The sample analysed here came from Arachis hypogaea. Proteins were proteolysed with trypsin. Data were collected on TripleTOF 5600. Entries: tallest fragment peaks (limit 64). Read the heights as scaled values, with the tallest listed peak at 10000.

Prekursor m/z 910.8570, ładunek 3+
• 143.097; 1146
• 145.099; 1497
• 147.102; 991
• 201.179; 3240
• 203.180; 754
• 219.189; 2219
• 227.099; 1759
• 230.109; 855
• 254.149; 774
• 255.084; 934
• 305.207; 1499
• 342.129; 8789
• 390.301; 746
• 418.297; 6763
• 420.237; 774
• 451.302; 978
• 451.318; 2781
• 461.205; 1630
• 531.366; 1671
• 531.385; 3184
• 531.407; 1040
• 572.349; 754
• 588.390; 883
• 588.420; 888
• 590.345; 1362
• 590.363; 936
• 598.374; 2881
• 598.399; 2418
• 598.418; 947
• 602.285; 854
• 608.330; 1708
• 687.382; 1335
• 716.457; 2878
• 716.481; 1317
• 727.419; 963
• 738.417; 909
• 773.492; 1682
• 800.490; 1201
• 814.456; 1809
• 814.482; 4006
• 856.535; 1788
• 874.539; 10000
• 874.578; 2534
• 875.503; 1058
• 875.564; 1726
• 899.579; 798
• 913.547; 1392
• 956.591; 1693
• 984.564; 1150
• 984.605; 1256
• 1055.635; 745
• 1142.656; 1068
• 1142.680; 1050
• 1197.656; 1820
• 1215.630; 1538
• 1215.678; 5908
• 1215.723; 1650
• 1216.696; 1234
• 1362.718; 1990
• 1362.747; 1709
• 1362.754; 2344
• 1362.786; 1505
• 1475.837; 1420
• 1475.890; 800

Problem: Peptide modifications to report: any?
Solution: Yes, namely an iTRAQ 8-plex tag on the N-terminus and an iTRAQ 8-plex tag on K20.

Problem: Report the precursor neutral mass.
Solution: That works out to 2729.549 Da: (m/z − 1.00728) × 3.

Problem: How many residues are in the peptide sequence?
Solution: The peptide is 20 residues long.

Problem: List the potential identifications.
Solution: [iTRAQ8plex]-LIGQGTPEDFLISAAVSEFK[iTRAQ8plex]
Confidence: 99%
Runners-up: -

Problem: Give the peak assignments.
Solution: b6 at 874.54, PED internal at 342.13, b1 at 418.30, b2 at 531.39, b4 at 716.46, y1 at 451.32, b10 at 1362.72, b9-H2O at 1197.66, y4 at 814.46, b6-H2O at 856.54, b5 at 773.49, b9 at 1215.63, y5 at 913.55, y6 at 984.56, y8 at 1142.66, y3 at 727.42, PEDFL internal at 602.29, a1 at 390.30

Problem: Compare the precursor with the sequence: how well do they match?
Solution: The expected m/z is 910.8440, making the error +14.3 ppm.

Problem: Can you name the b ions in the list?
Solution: b1, b2, b4, b5, b6, b9 and b10.

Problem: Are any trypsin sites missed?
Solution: The peptide contains none.

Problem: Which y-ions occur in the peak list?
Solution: y1, y3, y4, y5, y6 and y8.